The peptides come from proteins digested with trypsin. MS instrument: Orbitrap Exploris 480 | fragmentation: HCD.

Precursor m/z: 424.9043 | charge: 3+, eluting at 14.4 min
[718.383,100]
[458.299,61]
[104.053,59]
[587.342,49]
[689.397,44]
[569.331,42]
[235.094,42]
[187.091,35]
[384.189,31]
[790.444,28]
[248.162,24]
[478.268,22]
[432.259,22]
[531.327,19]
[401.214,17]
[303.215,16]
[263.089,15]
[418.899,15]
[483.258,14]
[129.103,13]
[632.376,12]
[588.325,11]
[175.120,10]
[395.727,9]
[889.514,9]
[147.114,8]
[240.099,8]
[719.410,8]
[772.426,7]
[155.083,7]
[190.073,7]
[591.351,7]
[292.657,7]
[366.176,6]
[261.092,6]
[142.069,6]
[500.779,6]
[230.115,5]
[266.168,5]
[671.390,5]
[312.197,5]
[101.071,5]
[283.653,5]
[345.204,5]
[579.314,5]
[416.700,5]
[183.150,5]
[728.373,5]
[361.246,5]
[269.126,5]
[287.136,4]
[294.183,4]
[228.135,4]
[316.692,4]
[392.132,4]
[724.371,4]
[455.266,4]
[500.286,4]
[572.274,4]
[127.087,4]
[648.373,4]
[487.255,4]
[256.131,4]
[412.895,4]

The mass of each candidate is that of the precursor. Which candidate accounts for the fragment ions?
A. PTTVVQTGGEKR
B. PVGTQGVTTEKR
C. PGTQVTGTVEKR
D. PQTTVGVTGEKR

C: PGTQVTGTVEKR.

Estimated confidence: 0.99
Explained peaks:
ion	m/z
immonium Q	101.071
a2	127.087
b2	155.083
y1	175.120
a3	228.135
b3	256.131
y4++	266.168
internal GTQ-H2O	269.126
internal GTQ	287.136
y2	303.215
y5++	316.692
y6++	345.204
b4-H2O	366.176
b4	384.189
y7++	395.727
precursor-H2O+++	418.899
y3	432.259
a5	455.266
b5	483.258
y9-H2O++	500.286
y9-NH3++	500.779
y4	531.327
y11++	588.325
y5	632.376
y6-H2O	671.390
y6	689.397
b8-H2O	724.371
y7	790.444
y8	889.514